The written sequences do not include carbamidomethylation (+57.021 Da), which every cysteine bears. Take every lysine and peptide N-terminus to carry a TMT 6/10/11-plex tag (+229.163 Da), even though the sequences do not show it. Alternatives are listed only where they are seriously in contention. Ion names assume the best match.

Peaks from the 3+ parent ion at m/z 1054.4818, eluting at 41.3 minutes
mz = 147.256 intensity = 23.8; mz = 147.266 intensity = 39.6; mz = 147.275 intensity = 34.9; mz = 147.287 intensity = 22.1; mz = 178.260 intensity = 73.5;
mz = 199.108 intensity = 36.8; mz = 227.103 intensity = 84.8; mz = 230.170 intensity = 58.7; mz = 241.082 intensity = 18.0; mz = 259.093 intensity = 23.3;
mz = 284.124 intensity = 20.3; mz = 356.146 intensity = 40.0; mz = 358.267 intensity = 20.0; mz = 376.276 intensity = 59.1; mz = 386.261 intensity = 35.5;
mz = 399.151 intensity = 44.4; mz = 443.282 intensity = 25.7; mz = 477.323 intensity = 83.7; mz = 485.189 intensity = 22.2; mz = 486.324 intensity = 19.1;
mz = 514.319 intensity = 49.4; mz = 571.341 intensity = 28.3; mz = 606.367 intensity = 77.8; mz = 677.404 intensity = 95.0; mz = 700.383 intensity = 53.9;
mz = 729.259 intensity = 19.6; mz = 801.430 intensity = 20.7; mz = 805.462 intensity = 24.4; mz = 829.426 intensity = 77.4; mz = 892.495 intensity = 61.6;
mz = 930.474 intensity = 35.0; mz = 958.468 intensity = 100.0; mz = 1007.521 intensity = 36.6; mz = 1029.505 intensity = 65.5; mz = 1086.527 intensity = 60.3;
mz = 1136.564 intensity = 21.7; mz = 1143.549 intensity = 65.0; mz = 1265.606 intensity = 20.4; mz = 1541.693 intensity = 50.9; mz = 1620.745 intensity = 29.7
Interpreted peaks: 376.276 (y1 +K); 477.323 (y2 +T); 606.367 (y3 +E); 677.404 (y4 +A); 805.462 (y5 +Q); 892.495 (y6 +S); 1007.521 (y7 +D); 1136.564 (y8 +E); 1265.606 (y9 +E); 1620.745 (y12 +PEE); 386.261 (b2 +GV); 443.282 (b3 +G); 514.319 (b4 +A); 571.341 (b5 +G); 700.383 (b6 +E); 829.426 (b7 +E); 958.468 (b8 +E); 1029.505 (b9 +A); 1086.527 (b10 +G); 1143.549 (b11 +G); 1541.693 (b15); 358.267 (a2); 486.324 (a4); 801.430 (a7); 930.474 (a8); 199.108 (PE-CO internal); 227.103 (PE internal); 241.082 (EE-H2O internal); 259.093 (EE internal); 284.124 (GPE internal); 356.146 (PEE internal); 399.151 (PEGD internal); 485.189 (PEEE internal); 729.259 (PEEEED internal); 230.170 (tag ion)
Peptide matches:
  GVGAGEEEAGGPEGDPEEEEDSQAETK (high)
Elemental formula: C123[13C]8H203N31[15N]2O57
Theoretical neutral mass: 3160.4210 Da
Mass error: +0.8 ppm
Explained intensity: 89%
Cleavages seen: 20 of 26
Neutral mass: 3160.424 Da

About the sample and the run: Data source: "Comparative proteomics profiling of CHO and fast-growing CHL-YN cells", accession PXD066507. The sample was sourced from Cricetulus griseus. Experimental condition: tmt channels: CHO-K1-IgG cells, CHL-YN-IgG cells, lung tissue (triplicates); fraction: 23. The digest was prepared with trypsin. Acquired on Orbitrap Fusion Lumos with HCD.